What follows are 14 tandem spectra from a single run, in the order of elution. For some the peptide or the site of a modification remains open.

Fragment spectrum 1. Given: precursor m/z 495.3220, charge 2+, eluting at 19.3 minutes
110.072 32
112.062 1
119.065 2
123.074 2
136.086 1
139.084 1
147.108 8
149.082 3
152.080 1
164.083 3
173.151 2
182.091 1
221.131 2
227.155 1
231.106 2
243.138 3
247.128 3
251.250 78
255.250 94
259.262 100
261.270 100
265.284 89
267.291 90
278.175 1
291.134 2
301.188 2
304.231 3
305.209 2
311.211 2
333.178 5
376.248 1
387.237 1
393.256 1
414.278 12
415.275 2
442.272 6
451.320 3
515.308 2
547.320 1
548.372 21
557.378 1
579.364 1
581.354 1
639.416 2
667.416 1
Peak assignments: none
Putative peptide: not identified

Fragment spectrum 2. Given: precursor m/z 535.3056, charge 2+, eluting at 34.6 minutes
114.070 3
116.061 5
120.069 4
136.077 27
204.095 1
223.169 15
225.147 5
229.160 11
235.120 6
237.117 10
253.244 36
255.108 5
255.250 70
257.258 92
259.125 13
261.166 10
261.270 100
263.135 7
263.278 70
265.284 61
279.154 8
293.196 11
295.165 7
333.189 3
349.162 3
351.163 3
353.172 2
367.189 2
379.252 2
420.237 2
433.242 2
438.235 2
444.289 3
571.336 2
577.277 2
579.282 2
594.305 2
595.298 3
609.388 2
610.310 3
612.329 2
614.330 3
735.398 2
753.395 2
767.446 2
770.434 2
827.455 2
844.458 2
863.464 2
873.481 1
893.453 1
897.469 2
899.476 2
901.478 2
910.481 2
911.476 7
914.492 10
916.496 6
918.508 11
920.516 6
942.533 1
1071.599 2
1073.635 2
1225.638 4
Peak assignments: none
Putative peptide: not identified

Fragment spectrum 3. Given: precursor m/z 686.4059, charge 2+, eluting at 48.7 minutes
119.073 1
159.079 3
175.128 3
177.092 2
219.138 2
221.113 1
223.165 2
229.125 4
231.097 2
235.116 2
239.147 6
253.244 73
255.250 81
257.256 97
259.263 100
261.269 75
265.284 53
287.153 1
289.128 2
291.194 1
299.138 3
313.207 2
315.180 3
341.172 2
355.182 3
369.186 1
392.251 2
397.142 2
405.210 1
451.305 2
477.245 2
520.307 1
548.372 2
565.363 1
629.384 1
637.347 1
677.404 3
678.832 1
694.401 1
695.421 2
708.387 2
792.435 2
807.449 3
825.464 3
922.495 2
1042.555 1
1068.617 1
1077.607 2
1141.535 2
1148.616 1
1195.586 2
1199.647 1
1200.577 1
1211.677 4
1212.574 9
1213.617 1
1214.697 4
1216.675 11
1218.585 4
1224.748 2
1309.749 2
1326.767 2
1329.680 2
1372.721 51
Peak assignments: [(565.363, "y3 +GGK(tmtpro)"), (392.251, "b1 +(tmtpro)-S"), (637.347, "b4 +SGT"), (708.387, "b5 +A"), (807.449, "b6 +V"), (677.404, "parent-H2O^2")]
Putative peptide: (tmtpro)-SSGTAVGGK(tmtpro) 25%; other 75%

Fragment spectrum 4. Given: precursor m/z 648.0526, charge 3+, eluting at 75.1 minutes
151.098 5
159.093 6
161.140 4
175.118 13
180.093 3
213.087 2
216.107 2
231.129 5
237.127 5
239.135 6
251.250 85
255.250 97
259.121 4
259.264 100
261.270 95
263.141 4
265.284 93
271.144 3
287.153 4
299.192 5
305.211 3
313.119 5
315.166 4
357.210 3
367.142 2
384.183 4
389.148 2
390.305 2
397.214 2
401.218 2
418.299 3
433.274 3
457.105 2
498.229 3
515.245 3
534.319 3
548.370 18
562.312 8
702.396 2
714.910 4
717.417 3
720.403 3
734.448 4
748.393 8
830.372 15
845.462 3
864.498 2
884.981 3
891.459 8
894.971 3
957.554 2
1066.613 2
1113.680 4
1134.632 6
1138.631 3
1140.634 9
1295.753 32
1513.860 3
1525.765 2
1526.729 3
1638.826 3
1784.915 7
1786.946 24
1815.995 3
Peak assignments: none
Putative peptide: none found

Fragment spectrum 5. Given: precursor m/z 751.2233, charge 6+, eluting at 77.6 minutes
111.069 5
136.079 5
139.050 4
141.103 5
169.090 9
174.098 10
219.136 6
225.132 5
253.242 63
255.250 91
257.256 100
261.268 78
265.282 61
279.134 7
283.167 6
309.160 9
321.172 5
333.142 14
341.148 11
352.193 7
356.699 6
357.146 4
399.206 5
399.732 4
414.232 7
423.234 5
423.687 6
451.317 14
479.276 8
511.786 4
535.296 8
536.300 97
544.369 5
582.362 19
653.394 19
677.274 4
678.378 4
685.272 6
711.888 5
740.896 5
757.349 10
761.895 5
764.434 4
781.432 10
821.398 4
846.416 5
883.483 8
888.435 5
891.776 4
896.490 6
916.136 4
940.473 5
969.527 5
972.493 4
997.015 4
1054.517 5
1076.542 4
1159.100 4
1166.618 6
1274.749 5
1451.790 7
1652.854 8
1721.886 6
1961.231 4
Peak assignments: none
Putative peptide: unidentified

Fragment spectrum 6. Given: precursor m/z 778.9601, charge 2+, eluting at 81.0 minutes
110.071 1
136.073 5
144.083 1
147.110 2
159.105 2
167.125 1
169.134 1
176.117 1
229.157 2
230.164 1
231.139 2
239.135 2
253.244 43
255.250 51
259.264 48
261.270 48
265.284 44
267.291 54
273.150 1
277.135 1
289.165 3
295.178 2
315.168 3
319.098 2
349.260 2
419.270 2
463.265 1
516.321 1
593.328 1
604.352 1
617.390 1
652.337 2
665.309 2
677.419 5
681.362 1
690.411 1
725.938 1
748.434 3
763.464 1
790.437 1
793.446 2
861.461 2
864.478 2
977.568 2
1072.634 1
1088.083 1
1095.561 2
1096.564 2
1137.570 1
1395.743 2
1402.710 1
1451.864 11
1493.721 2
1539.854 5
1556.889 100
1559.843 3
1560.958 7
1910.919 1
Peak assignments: [(593.328, "b3 +(tmtpro)-NSS"), (793.446, "b5 +SL"), (864.478, "b6 +A"), (977.568, "b7 +L")]
Putative peptide: (tmtpro)-NSSSLALEK(tmtpro) 25%; other 75%

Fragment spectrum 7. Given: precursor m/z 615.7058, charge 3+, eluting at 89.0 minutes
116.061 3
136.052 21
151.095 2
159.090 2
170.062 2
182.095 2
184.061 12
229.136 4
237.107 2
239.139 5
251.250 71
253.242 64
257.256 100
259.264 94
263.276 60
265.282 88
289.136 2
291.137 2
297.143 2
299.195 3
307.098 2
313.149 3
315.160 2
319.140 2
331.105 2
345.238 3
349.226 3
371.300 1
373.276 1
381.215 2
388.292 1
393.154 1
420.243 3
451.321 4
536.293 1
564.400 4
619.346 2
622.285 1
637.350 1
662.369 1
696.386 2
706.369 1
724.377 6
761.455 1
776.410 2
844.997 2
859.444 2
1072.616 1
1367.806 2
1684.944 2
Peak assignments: [(451.321, "y1 +K(tmtpro)"), (420.243, "b1 +(tmtpro)-D"), (662.369, "b3 +EL"), (776.410, "b4 +N"), (159.090, "W immonium")]
Putative peptide: (tmtpro)-DELNWK(tmtpro)K(tmtpro) 50%; other 50%

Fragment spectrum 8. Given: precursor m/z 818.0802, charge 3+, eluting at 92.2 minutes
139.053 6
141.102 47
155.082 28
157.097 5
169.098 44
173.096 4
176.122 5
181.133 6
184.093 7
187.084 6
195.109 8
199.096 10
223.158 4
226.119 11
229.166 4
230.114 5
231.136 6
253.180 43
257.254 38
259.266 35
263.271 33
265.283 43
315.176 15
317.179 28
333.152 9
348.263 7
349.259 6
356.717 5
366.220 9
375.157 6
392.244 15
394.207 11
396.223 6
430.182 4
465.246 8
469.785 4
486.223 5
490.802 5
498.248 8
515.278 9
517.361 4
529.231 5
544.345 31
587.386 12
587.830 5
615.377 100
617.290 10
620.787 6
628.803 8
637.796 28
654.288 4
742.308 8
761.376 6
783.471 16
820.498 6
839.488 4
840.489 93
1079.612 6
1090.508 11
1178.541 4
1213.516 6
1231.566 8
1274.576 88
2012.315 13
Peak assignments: [(515.278, "y4"), (1090.508, "y11"), (1274.576, "y13 +PS"), (637.796, "y13^2"), (544.345, "b3 +(tmtpro)-APA"), (615.377, "b4 +A"), (783.471, "b6 +PA"), (840.489, "b7 +G"), (1079.612, "b10 +PAA"), (498.248, "y4-NH3"), (348.263, "a1"), (587.386, "a4"), (226.119, "int PAG"), (394.207, "int PAGPA"), (465.246, "int PAAPAG")]
Putative peptide: (tmtpro)-APAAPAGPAAVPSEGSGGSTPGWR 85%; other 15%
Error: -11.4 ppm | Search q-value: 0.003

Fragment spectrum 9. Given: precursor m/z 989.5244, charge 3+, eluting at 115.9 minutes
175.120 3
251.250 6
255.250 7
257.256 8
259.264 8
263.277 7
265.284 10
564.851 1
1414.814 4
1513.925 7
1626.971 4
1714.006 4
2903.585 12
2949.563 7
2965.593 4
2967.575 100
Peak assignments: none
Putative peptide: no reliable match

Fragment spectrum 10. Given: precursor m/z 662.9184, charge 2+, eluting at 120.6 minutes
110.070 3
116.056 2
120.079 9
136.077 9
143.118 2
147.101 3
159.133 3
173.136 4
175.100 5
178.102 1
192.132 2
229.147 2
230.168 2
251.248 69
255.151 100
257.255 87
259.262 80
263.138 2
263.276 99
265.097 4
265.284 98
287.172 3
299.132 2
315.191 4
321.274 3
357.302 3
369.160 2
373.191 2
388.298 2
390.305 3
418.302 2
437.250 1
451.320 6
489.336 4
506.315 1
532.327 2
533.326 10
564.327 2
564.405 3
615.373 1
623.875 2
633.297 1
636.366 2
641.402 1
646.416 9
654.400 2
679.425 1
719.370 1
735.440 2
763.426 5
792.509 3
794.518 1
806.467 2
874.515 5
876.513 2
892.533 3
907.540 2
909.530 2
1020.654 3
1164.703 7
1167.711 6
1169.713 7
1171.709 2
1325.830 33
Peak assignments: none
Putative peptide: none found

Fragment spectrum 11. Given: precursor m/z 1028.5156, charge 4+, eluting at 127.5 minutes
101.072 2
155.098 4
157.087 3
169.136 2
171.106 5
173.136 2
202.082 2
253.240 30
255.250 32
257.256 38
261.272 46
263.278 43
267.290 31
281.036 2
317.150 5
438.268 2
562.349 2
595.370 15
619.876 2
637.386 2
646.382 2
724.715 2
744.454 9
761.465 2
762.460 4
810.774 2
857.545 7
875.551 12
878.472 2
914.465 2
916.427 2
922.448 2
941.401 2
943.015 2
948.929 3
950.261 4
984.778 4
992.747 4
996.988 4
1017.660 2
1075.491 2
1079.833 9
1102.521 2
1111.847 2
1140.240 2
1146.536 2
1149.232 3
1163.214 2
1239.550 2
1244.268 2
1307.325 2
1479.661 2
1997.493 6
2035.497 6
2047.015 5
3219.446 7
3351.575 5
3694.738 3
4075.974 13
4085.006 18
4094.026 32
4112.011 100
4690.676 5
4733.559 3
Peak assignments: none
Putative peptide: unidentified

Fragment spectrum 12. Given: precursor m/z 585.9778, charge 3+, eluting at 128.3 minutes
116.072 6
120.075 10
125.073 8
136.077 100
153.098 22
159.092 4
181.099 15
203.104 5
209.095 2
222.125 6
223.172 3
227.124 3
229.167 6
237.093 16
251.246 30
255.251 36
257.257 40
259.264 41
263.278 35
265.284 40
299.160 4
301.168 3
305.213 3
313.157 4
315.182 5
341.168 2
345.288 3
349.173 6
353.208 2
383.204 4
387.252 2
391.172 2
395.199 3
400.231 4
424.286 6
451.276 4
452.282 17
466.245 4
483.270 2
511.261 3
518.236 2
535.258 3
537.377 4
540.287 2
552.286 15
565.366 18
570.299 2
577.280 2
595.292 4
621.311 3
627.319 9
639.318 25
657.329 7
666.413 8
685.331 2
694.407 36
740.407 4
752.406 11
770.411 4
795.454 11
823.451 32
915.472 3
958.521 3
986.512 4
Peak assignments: none
Putative peptide: no confident match

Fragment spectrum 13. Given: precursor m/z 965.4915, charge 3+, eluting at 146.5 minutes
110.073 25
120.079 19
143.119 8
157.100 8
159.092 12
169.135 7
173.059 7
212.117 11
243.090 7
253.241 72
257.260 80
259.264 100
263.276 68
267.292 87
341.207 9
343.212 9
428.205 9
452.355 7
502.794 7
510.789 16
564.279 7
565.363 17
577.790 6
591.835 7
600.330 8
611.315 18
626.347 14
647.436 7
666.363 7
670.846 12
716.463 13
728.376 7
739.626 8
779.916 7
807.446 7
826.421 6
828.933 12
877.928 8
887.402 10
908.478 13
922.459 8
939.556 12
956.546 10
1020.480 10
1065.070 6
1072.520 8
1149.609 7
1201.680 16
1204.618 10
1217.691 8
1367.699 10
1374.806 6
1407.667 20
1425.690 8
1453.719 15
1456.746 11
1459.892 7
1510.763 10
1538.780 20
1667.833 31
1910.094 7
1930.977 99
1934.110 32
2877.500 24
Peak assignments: none
Putative peptide: not identified

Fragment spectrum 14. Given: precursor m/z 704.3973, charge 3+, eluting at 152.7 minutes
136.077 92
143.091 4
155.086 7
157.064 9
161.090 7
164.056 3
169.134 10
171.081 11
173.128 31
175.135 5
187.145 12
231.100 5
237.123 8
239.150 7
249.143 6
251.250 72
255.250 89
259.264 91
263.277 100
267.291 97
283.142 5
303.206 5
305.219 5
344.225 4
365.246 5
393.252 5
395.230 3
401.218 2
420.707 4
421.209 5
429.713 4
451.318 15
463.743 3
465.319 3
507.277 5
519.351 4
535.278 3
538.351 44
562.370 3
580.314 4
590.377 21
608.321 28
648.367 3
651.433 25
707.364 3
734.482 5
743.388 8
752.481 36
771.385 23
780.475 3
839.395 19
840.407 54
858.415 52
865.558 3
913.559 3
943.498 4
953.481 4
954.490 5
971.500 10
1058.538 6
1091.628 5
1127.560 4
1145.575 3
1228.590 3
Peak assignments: none
Putative peptide: no peptide assigned

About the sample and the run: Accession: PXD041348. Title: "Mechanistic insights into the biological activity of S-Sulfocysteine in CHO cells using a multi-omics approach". The specimen is from Cricetulus griseus. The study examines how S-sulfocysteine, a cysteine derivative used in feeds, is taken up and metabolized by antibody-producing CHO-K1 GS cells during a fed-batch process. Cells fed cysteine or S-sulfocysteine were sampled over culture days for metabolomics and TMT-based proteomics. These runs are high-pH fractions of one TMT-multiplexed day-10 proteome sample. Conditions of this sample: run type: fraction series; strain: CHO-K1 GS; material: cells; extract: tryptic peptides, high pH reversed-phase fraction; fraction: fraction 3. enzyme=trypsin. The instrument used was timsTOF Pro.